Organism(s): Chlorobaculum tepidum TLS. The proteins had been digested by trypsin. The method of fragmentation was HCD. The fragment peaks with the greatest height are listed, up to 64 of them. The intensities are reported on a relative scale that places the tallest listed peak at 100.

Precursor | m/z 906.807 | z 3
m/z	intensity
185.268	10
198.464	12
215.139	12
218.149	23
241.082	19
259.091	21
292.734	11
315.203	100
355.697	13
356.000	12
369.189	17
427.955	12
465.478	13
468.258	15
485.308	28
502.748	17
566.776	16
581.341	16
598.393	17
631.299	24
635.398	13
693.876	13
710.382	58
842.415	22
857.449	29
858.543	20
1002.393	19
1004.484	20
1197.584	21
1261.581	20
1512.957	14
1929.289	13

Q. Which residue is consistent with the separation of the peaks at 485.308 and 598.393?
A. Difference 113.085, in line with leucine or isoleucine (L/I) (residue mass 113.084).

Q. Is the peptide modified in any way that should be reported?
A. Yes - oxidation on M8.

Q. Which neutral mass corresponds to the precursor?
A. A neutral mass of 2717.399 Da follows from (m/z − 1.00728) × 3.

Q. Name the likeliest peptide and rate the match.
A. PDRVLEFM[Oxidation]QEVEEELFLLGIPAK - almost certain

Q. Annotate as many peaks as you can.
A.
- 218.149: y2
- 315.203: y3
- 485.308: y5
- 598.393: y6
- 858.543: y8
- 369.189: b3
- 468.258: b4
- 581.341: b5
- 710.382: b6
- 355.697: b6^2+
- 857.449: b7
- 1004.484: b8
- 502.748: b8^2+
- 566.776: b9^2+
- 1261.581: b10
- 631.299: b10^2+
- 1197.584: b10-CH4SO
- 241.082: int. EE-H2O
- 259.091: int. EE